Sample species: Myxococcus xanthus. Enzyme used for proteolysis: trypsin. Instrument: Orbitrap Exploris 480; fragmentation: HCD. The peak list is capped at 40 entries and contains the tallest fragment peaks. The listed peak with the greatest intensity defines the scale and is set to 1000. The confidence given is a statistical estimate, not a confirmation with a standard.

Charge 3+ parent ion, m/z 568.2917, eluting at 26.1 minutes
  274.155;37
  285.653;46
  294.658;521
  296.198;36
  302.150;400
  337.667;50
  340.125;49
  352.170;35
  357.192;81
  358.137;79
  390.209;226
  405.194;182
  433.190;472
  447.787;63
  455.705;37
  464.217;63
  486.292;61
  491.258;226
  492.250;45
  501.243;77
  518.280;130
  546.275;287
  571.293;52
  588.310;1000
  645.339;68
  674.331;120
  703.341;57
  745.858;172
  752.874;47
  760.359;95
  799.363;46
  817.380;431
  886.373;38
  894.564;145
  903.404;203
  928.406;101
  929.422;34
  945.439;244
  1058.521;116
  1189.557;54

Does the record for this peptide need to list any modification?
No.

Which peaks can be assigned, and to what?
y4 = 390.209, y5 = 491.258, y6 = 588.310, y6^2 = 294.658, y7 = 703.341, y7^2 = 352.170, y8 = 760.359, y9 = 817.380, y10 = 945.439, y11 = 1058.521, y12 = 1189.557, y15^2 = 745.858, b6 = 645.339, y6-H2O^2 = 285.653, y9-H2O = 799.363, y10-NH3 = 928.406, y10-H2O^2 = 464.217, int PGF = 302.150, int QGGD = 358.137, int PGFM = 433.190, int PGFMI = 546.275, int PGFMIQ = 674.331

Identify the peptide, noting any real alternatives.
VIPGFMIQGGDPTGTGR [firm, 99%]

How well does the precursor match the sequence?
Computed m/z 568.2909, giving +1.4 ppm error.

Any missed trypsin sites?
No site was missed.